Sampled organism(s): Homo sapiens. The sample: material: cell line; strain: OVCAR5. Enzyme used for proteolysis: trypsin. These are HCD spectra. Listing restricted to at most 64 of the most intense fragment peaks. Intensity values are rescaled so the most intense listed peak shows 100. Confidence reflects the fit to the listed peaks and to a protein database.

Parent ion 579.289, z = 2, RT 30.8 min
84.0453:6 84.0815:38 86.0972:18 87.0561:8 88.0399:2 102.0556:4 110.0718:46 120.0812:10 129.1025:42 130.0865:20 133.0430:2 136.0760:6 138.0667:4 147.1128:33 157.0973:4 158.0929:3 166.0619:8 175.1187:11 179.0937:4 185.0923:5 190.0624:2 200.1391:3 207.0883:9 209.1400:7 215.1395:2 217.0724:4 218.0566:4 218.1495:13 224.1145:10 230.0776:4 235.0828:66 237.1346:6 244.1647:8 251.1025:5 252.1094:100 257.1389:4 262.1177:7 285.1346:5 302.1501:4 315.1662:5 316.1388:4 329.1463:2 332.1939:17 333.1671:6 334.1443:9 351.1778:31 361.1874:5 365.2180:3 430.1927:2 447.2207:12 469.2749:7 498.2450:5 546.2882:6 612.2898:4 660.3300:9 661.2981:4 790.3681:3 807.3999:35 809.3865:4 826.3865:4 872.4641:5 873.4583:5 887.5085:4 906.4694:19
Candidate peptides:
1) NHVFNVDNAK [0.99]
Theoretical neutral mass: 1156.5625 Da; Share of listed intensity explained: 78%; Protein match: Serine/threonine-protein kinase SMG1 (SMG1, Q96Q15); Residues: 599-608; Protein's organism: Homo sapiens; Stretches of unproven order: N1-H2
What each peak is: y1 +K = 147.1128, y2 +A = 218.1495, y3 +N = 332.1939, y4 +D = 447.2207, y5 +V = 546.2882, y6 +N = 660.3300, y7 +F = 807.3999, y8 +V = 906.4694, b2 +NH = 252.1094, b3 +V = 351.1778, b4 +F = 498.2450, b5 +N = 612.2898, b7 +VD = 826.3865, y1-H2O = 129.1025, y1-NH3 = 130.0865, y2-H2O = 200.1391, y3-NH3 = 315.1662, y4-NH3 = 430.1927, y7-NH3 = 790.3681, b2-NH3 = 235.0828, b3-H2O = 333.1671, a1 = 87.0561, a2 = 224.1145, internal-HV-CO = 209.1400, internal-DN = 230.0776, internal-HV = 237.1346, internal-FN = 262.1177, internal-NVD = 329.1463, internal-VFN = 361.1874, imm K-NH3 = 84.0815, imm D = 88.0399, imm H = 110.0718, imm F = 120.0812